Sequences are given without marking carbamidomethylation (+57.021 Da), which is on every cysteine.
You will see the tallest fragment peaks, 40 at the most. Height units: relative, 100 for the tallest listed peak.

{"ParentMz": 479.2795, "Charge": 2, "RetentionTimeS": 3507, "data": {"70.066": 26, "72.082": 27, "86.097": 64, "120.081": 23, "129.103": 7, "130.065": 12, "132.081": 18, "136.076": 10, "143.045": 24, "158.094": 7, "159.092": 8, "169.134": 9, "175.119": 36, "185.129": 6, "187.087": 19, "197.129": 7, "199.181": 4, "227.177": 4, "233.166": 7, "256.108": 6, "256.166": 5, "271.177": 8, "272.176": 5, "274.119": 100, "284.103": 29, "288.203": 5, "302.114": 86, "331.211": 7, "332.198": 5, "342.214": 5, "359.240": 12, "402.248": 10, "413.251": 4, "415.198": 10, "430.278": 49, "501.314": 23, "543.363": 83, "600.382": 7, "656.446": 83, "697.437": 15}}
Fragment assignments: imm(L/I) (86.097); y1-17 (158.094); imm(W) (159.092); y1 (175.119); int(LA) (185.129); int(LL-28) (199.181); int(LL) (227.177); int(LAA) (256.166); y2-17 (271.177); a2 (274.119); b2-18 (284.103); y2 (288.203); b2 (302.114); y3-17 (342.214); y3 (359.240); y4-17 (413.251); b3 (415.198); y4 (430.278); y5 (543.363); y6 (656.446)
Likeliest peptide: DWLLAALR (99%)
Chemical formula: C45H72N12O11
Calculated mass: 956.5444 Da
Mass error: +0.1 ppm
Cleavages seen: 6 of 7
Protein match: Homoserine dehydrogenase (hom, Q0RD95)
Position in protein: 85-92
Protein's organism: Frankia alni
Neutral mass: 956.544 Da
Residues whose order the peaks leave open: D1-W2

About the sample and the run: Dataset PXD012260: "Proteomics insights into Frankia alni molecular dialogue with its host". Sample species: Frankia alni ACN14a. Experimental condition: strain: ACN14a. Digestion: trypsin. Mass spectrometer: Q Exactive.